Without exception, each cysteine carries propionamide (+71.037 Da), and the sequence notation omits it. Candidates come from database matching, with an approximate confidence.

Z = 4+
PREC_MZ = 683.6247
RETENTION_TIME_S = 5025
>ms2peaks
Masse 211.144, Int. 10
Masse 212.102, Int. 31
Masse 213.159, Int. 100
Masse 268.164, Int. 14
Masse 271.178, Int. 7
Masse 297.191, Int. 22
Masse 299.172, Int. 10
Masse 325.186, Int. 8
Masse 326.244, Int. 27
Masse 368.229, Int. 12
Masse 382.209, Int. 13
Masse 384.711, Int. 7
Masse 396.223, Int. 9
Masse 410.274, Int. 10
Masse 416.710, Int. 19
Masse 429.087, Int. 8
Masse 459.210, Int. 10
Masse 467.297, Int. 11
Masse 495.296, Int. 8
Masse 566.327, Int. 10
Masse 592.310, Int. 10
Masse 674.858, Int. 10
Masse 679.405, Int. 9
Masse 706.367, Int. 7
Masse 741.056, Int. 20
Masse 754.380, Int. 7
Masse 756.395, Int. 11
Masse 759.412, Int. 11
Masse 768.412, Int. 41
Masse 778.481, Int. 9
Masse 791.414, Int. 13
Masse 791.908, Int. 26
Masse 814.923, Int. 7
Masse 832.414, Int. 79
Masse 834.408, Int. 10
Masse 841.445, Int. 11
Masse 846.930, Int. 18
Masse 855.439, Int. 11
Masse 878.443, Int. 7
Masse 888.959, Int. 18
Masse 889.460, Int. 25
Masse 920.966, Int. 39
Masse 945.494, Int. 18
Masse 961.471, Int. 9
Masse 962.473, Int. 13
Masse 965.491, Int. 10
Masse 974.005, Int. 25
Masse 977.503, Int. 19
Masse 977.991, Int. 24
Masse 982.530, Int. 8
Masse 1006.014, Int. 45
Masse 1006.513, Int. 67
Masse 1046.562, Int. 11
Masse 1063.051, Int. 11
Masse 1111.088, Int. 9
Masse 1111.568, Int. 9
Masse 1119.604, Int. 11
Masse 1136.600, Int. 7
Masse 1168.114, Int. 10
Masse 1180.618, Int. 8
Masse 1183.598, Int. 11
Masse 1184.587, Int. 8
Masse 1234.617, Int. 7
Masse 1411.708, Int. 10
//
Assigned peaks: int PL at 211.14, int GGP at 212.10, b_2 at 213.16, int GPL at 268.16, int QAV at 299.17, int GGPL at 325.19, b_3 at 326.24, y_6-CH4SO²⁺ at 384.71, y_6²⁺ at 416.71, y_3 at 459.21, y_9²⁺ at 592.31, y_11²⁺ at 706.37, y_19³⁺ at 741.06, y_13-CH4SO²⁺ at 759.41, y_6-CH4SO at 768.41, b_9 at 778.48, y_13²⁺ at 791.41, y_6 at 832.41, y_14-NH3²⁺ at 846.93, y_14²⁺ at 855.44, y_15-CH4SO²⁺ at 888.96, y_15-CH4SO²⁺ isotope at 889.46, y_15²⁺ at 920.97, y_7 at 945.49, y_16²⁺ at 977.50, y_17²⁺ at 1006.01, y_17²⁺ isotope at 1006.51, y_8 at 1046.56, y_19²⁺ at 1111.09, y_9-CH4SO at 1119.60, y_21²⁺ at 1168.11, y_9 at 1183.60, y_11 at 1411.71
Sequence: LVLAGGPLGIMQAVLDHTIPYLHM[+15.9949]R [very high]
PTMs: oxidation on M24
Elemental formula: C124H203N33O32S2
Precursor error: -0.6 ppm
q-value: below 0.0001
Precursor neutral mass: 2730.470 Da
Order not fixed by the main ion series: L1-V2, P7-L8, A13-V14, L15-D16, P20-L22, H23-R25

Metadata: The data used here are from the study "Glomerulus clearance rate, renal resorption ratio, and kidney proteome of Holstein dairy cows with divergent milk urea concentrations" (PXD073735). Organism: Bos taurus. Experimental condition: strain: German Holstein; material: kidney cortex and medulla; medium: total mixed ration, 15% crude protein. The proteins underwent trypsin digestion. The instrument in this experiment was Q Exactive HF.